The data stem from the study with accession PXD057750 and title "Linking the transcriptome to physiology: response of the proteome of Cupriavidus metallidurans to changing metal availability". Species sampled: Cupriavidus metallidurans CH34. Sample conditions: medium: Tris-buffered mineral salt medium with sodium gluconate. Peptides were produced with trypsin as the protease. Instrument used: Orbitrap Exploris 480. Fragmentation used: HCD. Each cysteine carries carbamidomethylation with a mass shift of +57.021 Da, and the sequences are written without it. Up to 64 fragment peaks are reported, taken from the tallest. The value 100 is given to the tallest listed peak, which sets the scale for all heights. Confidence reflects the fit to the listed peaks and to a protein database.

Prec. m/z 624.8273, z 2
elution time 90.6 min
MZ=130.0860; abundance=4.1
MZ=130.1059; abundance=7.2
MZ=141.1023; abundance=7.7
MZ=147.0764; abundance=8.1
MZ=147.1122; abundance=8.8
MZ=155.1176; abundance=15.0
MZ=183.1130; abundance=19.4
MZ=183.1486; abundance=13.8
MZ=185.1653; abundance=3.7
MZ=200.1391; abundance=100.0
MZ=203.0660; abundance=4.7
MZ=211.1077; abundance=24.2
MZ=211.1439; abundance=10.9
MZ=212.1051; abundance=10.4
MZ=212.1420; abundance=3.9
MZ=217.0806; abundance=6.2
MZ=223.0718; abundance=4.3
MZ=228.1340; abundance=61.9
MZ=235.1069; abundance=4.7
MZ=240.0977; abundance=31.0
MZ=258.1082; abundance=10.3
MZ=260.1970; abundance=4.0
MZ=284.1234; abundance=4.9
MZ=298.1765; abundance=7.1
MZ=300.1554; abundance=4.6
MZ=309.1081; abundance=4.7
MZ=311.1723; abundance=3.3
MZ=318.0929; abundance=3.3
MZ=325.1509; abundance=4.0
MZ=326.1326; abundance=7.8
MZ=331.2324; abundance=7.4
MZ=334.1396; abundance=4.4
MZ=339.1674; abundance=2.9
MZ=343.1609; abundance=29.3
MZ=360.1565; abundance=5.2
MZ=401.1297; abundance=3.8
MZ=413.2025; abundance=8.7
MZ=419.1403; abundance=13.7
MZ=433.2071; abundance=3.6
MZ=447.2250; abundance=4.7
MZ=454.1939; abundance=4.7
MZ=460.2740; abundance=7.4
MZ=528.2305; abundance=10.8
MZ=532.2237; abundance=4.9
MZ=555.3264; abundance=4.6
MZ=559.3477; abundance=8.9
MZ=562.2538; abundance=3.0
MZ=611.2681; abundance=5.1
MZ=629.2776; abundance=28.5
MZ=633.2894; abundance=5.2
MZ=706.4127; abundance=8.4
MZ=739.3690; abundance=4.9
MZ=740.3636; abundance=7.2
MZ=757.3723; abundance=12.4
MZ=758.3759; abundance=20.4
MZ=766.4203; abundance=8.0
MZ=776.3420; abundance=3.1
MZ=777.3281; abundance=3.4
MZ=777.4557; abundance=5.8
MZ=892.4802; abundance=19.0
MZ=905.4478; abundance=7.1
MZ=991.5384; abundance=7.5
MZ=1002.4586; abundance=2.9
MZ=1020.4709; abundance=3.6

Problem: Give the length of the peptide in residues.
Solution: The peptide has 11 residues.

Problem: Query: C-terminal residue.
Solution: Lysine, i.e. K.

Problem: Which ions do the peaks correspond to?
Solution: 130.0860 is y1-NH3 | 147.1122 is y1 | 240.0977 is b2-H2O | 258.1082 is b2 | 260.1970 is y2 | 331.2324 is y3 | 339.1674 is b3-H2O | 454.1939 is b4-H2O | 460.2740 is y4 | 559.3477 is y5 | 706.4127 is y6 | 777.4557 is y7 | 892.4802 is y8 | 991.5384 is y9

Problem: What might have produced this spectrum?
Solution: EQVDAFVEALK (0.99)

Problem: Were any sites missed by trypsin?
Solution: No missed sites.

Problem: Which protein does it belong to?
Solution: Cystathionine beta-lyase, PLP-dependent (metC, Q1LNM9), residues 324 to 334.

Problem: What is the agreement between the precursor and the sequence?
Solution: Taking 624.8272 as the calculated m/z, the error equals +0.2 ppm.